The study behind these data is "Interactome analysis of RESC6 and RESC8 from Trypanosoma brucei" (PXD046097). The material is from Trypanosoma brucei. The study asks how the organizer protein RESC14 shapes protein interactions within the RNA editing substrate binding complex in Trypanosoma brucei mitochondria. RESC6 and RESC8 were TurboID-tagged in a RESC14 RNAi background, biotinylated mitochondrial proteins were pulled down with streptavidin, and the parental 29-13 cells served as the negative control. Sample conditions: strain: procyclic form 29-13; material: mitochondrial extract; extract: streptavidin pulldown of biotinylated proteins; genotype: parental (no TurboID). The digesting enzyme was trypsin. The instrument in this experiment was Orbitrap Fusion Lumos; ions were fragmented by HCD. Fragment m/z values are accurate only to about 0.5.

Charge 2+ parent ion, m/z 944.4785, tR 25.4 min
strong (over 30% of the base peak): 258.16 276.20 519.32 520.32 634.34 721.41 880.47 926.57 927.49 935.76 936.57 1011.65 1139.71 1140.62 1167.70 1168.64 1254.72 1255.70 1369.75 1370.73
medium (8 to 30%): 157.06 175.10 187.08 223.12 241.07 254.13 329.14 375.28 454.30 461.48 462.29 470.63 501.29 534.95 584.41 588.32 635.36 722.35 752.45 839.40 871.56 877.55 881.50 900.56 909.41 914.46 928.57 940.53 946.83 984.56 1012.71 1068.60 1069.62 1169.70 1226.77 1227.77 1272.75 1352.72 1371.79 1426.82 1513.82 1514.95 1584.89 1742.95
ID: RPTVGGPSSTAGVSN(+0.98)GSVEK
Estimated confidence: 99%
Mods: deamidation on N15
Chemical formula: C77H130N24O31
Share of listed intensity explained: 60%
Bonds covered: 14 of 19
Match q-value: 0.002
Source protein: Fatty acid elongase 1 (ELO1, Q57UP8)
Protein positions: 283-302
Protein's organism: Trypanosoma brucei
Residues the ladder does not order: R1-P2, T3-V4, G5-S8
Fragment ions:
y2 276.20
y3 375.28
y4 462.29
y5 519.32
y6 634.34
y7 721.41
y9 877.55
b2 254.13
b4 454.30
b8 752.45
b9 839.40
b10 940.53
b11 1011.65
b12 1068.60
b12^2 534.95
b13 1167.70
b13^2 584.41
b14 1254.72
b15 1369.75
b16 1426.82
b17 1513.82
b19^2 871.56
y2-H2O 258.16
y5-H2O 501.29
b15-NH3 1352.72
a18 1584.89
prec-H2O^2 935.76
y5 13C 520.32
y6 13C 635.36
y7 13C 722.35
b11 13C 1012.71
b13 13C 1168.64
b15 13C 1370.73
b17 13C 1514.95